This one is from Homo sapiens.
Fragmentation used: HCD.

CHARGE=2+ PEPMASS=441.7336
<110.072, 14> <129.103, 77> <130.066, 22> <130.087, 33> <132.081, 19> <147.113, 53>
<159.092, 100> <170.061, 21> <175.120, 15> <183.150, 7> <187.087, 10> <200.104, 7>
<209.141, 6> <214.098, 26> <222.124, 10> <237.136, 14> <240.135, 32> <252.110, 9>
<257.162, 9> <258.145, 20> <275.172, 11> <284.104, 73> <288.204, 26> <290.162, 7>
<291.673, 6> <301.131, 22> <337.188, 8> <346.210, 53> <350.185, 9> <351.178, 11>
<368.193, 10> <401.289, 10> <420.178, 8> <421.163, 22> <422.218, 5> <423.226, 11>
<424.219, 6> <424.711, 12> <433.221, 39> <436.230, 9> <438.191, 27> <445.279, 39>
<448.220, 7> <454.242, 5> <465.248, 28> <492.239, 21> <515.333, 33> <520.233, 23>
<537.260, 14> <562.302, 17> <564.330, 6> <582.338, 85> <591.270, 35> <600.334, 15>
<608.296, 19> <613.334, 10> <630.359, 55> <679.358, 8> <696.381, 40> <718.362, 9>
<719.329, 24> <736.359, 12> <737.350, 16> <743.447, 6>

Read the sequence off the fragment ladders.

Converting the precursor at m/z 441.7336 (2+) to neutral mass gives 881.453 Da.

y series, C-terminal residue first, counted from water plus a proton (19.018):
y1 147.113: +128.095 = K
y2 275.172: +128.059 = Q
y3 346.210: +71.038 = A
y4 445.279: +99.069 = V
y5 582.338: +137.059 = H
y6 696.381: +114.043 = N
Delta (MH+ - last y): 186.08 = W

b series (read from the N-terminus; start 1.007, a proton):
b2 301.131: +300.124 = perhaps H + Y, or N + W (order unknown)
b3 438.191: +137.060 = H
b4 537.260: +99.069 = V
b5 608.296: +71.036 = A
b6 736.359: +128.063 = Q
Remainder from the last b ion to MH+ minus water: 128.09 = K

For the matched peptide, WNHVAQK, the calculated mass is 881.451 Da.

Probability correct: 99%
Assignments:
m/z 147.11: y1
m/z 275.17: y2
m/z 346.21: y3
m/z 445.28: y4
m/z 582.34: y5
m/z 291.67: y5^2+
m/z 696.38: y6
m/z 301.13: b2
m/z 438.19: b3
m/z 537.26: b4
m/z 608.30: b5
m/z 736.36: b6
m/z 129.10: y1-18
m/z 130.09: y1-17
m/z 257.16: y2-18
m/z 258.15: y2-17
m/z 679.36: y6-17
m/z 284.10: b2-17
m/z 420.18: b3-18
m/z 421.16: b3-17
m/z 520.23: b4-17
m/z 591.27: b5-17
m/z 719.33: b6-17
m/z 433.22: precursor-17^2+
m/z 200.10: internal-AQ
m/z 209.14: internal-HV-28
m/z 237.14: internal-HV
m/z 252.11: internal-NH
m/z 351.18: internal-NHV
m/z 422.22: internal-NHVA
m/z 436.23: internal-HVAQ
m/z 110.07: Imm-H
m/z 159.09: Imm-W